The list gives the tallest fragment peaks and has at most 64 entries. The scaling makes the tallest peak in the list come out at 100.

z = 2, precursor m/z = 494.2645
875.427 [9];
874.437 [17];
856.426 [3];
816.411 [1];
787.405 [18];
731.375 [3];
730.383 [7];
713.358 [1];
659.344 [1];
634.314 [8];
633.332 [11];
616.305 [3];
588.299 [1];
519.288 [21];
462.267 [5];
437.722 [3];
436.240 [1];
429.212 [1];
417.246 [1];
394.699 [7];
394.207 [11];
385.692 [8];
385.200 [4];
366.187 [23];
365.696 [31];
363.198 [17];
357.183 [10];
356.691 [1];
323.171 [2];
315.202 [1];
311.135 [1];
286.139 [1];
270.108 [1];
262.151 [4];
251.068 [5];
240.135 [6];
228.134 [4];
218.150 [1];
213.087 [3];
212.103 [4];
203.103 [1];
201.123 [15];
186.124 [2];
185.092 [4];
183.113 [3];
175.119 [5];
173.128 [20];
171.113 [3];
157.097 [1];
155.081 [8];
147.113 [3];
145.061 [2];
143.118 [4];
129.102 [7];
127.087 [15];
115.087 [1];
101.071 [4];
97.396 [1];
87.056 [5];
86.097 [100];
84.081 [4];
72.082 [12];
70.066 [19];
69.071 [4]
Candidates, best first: {"ISGPNGVTSR": "secure, 99%"}
Modifications: none
Molecular formula: C40H70N14O15
Measured neutral mass: 986.514 Da
Cleavage: one end was not made by the enzyme
Residues the ladder does not order: none
Ion assignments:
ion	m/z
y1	175.119
y2	262.151
y3	363.198
y4	462.267
y5	519.288
y6	633.332
y7	730.383
y7 2+	365.696
y8	787.405
y8 2+	394.207
y9	874.437
y9 2+	437.722
b2	201.123
y6-NH3	616.305
y7-NH3	713.358
y7-H2O 2+	356.691
y7-NH3 2+	357.183
y8-H2O 2+	385.200
y8-NH3 2+	385.692
y9-H2O	856.426
y9-NH3 2+	429.212
b2-H2O	183.113
b3-H2O	240.135
a2	173.128
internal-GP-CO	127.087
internal-GV-CO	129.102
internal-SG	145.061
internal-GP	155.081
internal-GV	157.097
internal-PN	212.103
imm. P	70.066
imm. V	72.082
imm. L/I	86.097
imm. N	87.056

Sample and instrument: The enzyme used for digestion was trypsin. Which instrument and fragmentation? Q Exactive and HCD.